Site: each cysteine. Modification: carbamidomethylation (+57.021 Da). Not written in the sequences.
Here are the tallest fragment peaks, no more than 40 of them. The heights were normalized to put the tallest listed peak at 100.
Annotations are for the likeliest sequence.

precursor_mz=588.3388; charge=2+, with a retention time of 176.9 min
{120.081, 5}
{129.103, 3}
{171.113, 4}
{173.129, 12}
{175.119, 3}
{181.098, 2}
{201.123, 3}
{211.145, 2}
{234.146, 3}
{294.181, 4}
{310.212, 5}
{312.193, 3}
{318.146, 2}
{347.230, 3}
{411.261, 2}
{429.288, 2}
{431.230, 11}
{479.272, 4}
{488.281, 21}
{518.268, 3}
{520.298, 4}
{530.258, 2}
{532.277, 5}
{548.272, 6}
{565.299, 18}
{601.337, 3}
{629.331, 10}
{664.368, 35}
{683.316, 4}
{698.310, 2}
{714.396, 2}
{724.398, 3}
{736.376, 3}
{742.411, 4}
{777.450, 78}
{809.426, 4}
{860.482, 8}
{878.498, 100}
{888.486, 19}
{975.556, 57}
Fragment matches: 129.103 = y1-H2O, 173.129 = a2, 201.123 = b2, 211.145 = internal LP, 234.146 = y2, 294.181 = internal LPT-H2O, 312.193 = internal LPT, 318.146 = internal VW[Dioxidation], 347.230 = y3, 411.261 = internal PTLV, 431.230 = internal LVW[Dioxidation], 479.272 = y8-H2O²⁺, 488.281 = y8²⁺, 532.277 = internal TLVW[Dioxidation], 548.272 = y4-NH3, 565.299 = y4, 629.331 = internal PTLVW[Dioxidation], 664.368 = y5, 742.411 = internal PTLVW[Dioxidation]L, 777.450 = y6, 860.482 = y7-H2O, 878.498 = y7, 975.556 = y8
Suggested sequence: SLPTLVW[Dioxidation]LSK - 90%
Modified residues: dioxidation on W7 | Elemental formula: C55H90N12O16 | Calculated monoisotopic mass: 1174.6598 Da | Precursor mass error: +2.8 ppm | Share of listed intensity explained: 85% | Bond coverage: 7 of 9 | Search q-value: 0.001 | Stretches of unproven order: S1-L2, S9-K10

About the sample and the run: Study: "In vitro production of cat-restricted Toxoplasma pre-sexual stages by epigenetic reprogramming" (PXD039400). The study's record names Homo sapiens and Toxoplasma gondii RH. Sample details: strain: RH AP2XII-1 mAID / AP2XI-2 mAID; material: infected human foreskin fibroblast cells; genotype: AP2XII-1 and AP2XI-2 conditional double knockdown (auxin-inducible degron); treatment: indole-3-acetic acid (AP2 depletion); time: 48 h; medium: DMEM with 10% fetal bovine serum. Proteins were cut into peptides with trypsin. Acquisition instrument: Q Exactive HF.